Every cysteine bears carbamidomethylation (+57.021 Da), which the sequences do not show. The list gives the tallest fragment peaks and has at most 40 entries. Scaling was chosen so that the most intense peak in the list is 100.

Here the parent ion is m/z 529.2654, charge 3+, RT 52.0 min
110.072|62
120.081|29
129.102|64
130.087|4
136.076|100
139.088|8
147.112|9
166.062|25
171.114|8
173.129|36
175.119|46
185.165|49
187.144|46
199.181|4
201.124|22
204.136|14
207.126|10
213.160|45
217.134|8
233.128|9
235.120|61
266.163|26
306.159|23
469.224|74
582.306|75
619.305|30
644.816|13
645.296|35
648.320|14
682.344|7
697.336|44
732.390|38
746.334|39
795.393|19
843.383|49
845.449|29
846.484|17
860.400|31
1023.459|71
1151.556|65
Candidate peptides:
  LSPHKYYDLYMR, 0.99
Molecular formula: C74H108N18O19S
Error: -1.0 ppm
Explained intensity: 59%
Cleavages seen: 10 of 11
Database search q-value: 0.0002
Measured neutral mass: 1584.774 Da
Fragment assignments: imm. H (110.072) | imm. Y (136.076) | a2 (173.129) | y1 (175.119) | b2 (201.124) | y3++ (235.120) | internal HK (266.163) | y2 (306.159) | y3 (469.224) | y4 (582.306) | y9++ (644.816) | y5 (697.336) | y6-NH3 (843.383) | y6 (860.400) | y7 (1023.459) | y8 (1151.556)

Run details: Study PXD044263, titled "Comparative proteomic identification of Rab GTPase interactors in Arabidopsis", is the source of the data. Source organism: Arabidopsis thaliana. Sample conditions: strain: Col-0; material: roots; treatment: naphthyl acetic acid; dose: 5 µM; time: 3 days after treatment (17 days growth); medium: 0.3x Murashige and Skoog, 1% sucrose, liquid; extract: anti-GFP co-immunoprecipitation of crosslinked microsomes. Enzyme: trypsin. MS used: Q Exactive.